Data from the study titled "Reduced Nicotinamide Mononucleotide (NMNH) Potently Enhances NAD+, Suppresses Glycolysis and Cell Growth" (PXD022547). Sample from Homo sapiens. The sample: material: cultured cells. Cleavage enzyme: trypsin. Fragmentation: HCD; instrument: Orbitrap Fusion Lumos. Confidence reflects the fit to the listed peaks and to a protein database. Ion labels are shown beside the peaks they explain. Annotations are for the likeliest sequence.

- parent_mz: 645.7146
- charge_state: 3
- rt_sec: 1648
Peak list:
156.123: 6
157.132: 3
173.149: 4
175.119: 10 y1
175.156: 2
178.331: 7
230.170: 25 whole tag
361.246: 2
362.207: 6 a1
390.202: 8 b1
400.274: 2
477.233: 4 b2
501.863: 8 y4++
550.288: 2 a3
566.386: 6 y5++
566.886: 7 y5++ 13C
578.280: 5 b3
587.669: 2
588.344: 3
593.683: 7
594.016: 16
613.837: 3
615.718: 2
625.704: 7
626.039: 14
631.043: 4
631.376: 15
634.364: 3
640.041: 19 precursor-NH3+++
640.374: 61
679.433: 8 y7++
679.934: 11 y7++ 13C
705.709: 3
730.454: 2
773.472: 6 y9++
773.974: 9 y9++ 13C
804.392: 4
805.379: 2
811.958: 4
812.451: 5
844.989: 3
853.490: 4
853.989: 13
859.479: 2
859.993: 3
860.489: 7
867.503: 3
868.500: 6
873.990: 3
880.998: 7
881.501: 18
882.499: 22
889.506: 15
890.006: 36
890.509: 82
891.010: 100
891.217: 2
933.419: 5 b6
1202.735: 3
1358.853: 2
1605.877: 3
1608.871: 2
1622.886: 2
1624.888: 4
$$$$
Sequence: [TMT6plex]-C[Carbamidomethyl]STPEEIK[TMT6plex]K[TMT6plex]R
Conf.: highly likely, 90%
Molecular formula: C75[13C]12H150N19[15N]3O24S
Monoisotopic mass: 1934.1228 Da
Error: -0.4 ppm
Share of listed intensity explained: 21%
Bonds covered: 6 of 9
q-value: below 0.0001
Neutral mass: 1934.122 Da
Order not shown by the fragments: P4-E5, I7-K9